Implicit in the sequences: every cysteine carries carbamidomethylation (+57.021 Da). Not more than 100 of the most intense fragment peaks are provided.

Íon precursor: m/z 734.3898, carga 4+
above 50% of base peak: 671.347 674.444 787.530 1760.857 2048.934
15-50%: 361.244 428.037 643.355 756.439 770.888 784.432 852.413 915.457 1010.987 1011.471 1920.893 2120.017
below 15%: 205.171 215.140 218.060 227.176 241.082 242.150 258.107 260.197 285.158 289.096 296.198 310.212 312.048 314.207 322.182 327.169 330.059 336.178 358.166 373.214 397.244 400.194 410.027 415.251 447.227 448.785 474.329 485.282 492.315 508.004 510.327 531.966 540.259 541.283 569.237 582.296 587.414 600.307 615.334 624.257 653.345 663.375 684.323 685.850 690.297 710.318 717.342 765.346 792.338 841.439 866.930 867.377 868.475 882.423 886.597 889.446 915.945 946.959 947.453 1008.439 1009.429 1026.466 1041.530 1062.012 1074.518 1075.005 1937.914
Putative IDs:
- GRGEISAIQEVERDYGCQVISIITLK (confident, 99%)
Modifications: only the fixed ones
Elemental formula: C126H212N36O42S
Share of listed intensity explained: 66%
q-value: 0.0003
Observed mass: 2933.530 Da
Order not shown by the fragments: G1-E4, I5-S6, Q9-E10, V11-D14, L25-K26
Peak identities: 671.35 (b7), 2048.93 (b18), 787.53 (y7), 1760.86 (b16), 674.44 (y6), 770.89 (b14(2+)), 784.43 (b8), 361.24 (y3), 1920.89 (b17), 643.36 (a7), 852.41 (b15(2+)), 756.44 (a8), 886.60 (y8), 600.31 (b6), 474.33 (y4), 260.20 (y2), 1041.53 (b10), 1074.52 (b19(2+)), 215.14 (IT internal), 587.41 (y5), 242.15 (IQ internal), 296.20 (ISI-H2O internal), 400.19 (b4), 582.30 (b6-H2O), 258.11 (QE internal), 327.17 (b7-H2O(2+)), 336.18 (b7(2+)), 289.10 (CQ internal), 314.21 (ISI internal), 227.18 (II internal), 218.06 (GC internal)

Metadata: The protein sample was treated with trypsin for digestion.